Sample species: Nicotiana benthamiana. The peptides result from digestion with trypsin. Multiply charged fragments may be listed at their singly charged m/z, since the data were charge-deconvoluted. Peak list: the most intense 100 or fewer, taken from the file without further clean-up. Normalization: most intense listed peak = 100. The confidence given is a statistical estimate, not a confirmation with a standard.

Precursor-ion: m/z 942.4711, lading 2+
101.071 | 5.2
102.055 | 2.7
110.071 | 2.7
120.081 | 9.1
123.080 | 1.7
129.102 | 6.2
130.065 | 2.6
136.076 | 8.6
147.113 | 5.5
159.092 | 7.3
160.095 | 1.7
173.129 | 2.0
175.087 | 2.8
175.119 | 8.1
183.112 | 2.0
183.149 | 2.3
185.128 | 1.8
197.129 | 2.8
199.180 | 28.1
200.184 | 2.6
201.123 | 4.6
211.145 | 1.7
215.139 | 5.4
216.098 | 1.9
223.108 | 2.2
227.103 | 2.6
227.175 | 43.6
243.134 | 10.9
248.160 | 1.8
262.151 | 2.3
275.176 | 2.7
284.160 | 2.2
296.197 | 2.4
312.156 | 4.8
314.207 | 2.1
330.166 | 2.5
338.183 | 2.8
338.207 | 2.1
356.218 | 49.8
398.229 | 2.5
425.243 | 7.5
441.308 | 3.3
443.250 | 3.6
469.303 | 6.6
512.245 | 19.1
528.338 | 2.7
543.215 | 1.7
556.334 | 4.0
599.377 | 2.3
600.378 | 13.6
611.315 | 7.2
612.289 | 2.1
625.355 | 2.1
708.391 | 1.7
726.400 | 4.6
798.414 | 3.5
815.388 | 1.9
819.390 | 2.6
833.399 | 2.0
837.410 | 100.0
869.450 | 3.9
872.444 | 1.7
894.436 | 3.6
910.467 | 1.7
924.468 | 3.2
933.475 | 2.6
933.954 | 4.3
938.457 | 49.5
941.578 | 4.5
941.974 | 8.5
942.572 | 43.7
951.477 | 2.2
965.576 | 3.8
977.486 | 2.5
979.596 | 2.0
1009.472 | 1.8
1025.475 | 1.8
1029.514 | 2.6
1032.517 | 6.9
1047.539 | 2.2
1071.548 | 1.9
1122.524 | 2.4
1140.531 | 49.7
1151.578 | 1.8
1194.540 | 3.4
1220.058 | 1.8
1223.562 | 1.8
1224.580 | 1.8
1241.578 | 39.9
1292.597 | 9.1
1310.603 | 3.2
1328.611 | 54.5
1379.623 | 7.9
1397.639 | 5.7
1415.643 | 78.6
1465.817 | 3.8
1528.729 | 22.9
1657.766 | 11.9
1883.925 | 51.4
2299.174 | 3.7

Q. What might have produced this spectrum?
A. LLELSSTW[Oxidation]TPEVSSYR 0.90

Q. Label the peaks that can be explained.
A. 102.055 is imm. E; 136.076 is imm. Y; 159.092 is imm. W; 160.095 is imm. W isotope; 173.129 is internal-LS-CO; 175.119 is y1; 183.112 is internal-LS-H2O; 199.180 is a2; 200.184 is a2 isotope; 201.123 is internal-LS; 215.139 is internal-LE-CO; 227.103 is internal-PE; 227.175 is b2; 243.134 is internal-LE; 312.156 is internal-ELS-H2O; 330.166 is internal-ELS; 338.183 is y2; 338.207 is b3-H2O; 356.218 is b3; 441.308 is a4; 443.250 is internal-LELS; 469.303 is b4; 512.245 is y4; 528.338 is a5; 556.334 is b5; 611.315 is y5; 612.289 is y10-H2O++; 625.355 is b6-H2O; 726.400 is b7-H2O; 837.410 is y7; 933.475 is parent-H2O++; 933.954 is parent-NH3++; 938.457 is y8; 1047.539 is b9; 1122.524 is y9-H2O; 1140.531 is y9; 1223.562 is y10-H2O; 1241.578 is y10; 1310.603 is y11-H2O; 1328.611 is y11; 1397.639 is y12-H2O; 1415.643 is y12; 1528.729 is y13; 1657.766 is y14

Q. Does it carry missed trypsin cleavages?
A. Zero.

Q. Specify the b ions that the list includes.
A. b2, b3, b4, b5 and b9.